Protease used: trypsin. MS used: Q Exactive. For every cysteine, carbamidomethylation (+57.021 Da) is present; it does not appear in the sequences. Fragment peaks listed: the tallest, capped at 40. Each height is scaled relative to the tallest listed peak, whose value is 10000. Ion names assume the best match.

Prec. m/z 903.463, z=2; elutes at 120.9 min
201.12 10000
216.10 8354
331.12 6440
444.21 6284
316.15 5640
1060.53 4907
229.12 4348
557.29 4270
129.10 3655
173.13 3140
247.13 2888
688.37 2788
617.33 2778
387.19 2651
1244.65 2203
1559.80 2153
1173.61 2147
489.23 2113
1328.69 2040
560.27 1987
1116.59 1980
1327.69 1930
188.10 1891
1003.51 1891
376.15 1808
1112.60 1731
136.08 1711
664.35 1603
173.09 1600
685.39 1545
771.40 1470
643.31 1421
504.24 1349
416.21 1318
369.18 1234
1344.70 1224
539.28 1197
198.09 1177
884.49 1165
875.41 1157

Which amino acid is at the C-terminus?
Residue: aspartate (D).

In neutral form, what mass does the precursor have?
1804.911 Da, calculated as (m/z − 1.00728) × 2.

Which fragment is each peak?
y2	247.13
b2	216.10
b3	331.12
b4	444.21
b5	557.29
b6	685.39
b9	1060.53
b10	1173.61
b11	1244.65
b14	1559.80
y2-H2O	229.12
y12-H2O	1344.70
b2-H2O	198.09
b5-H2O	539.28
b12-H2O	1327.69
b12-H2O²⁺	664.35
b14-H2O²⁺	771.40
a2	188.10
a4	416.21
int AT	173.09
int TV-CO	173.13
int TV	201.12
int TVD	316.15
int PDY	376.15
int ATVD	387.19
int PDYL	489.23
int KPDY	504.24
int PDYLA	560.27
imm. Y	136.08
b12-H2O isotope	1328.69

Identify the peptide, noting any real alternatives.
NTDILKPDYLATVDID
Certainty: 0.99

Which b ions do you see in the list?
b2, b3, b4, b5, b6, b9, b10, b11 and b14.

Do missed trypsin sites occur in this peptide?
No site was missed.